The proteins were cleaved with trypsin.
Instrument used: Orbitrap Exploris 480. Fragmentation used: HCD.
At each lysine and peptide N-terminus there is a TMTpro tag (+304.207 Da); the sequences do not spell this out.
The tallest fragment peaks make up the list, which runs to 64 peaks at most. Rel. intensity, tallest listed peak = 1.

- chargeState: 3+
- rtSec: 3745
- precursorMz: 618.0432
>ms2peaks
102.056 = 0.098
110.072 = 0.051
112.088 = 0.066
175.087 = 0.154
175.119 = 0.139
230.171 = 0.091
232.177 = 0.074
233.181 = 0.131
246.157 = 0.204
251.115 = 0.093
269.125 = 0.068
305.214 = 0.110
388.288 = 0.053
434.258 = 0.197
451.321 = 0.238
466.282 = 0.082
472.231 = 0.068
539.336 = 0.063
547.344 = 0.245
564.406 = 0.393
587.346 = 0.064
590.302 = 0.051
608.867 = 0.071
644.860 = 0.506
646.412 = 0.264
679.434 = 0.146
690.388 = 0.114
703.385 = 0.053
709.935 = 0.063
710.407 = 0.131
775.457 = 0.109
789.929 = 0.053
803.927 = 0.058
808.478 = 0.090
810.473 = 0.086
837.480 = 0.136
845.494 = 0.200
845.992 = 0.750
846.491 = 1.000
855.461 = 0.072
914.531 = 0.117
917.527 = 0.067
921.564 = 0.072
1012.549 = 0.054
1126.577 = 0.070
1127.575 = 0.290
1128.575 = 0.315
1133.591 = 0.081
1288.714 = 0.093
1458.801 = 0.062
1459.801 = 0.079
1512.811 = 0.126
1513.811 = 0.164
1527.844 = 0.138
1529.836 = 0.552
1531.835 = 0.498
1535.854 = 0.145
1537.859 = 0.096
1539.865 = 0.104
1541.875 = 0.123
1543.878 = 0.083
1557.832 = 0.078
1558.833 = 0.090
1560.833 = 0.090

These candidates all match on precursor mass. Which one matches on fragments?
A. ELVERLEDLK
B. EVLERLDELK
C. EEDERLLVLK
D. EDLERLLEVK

ELVERLEDLK, option A. For the b and y ions, the match counts are 15 for A, 12 for B, 6 for C and 5 for D.

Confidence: 99%
Annotated peaks: 451.321 [y1+], 564.406 [y2+], 679.434 [y3+], 808.478 [y4+], 921.564 [y5+], 539.336 [y6++], 709.935 [y9++], 434.258 [b1+], 547.344 [b2+], 646.412 [b3+], 775.457 [b4+], 466.282 [b5++], 587.346 [b7++], 1288.714 [b8+], 644.860 [b8++], 914.531 [b5-NH3+], 102.056 [imm E], 112.088 [imm R-NH3], 305.214 [tag ion]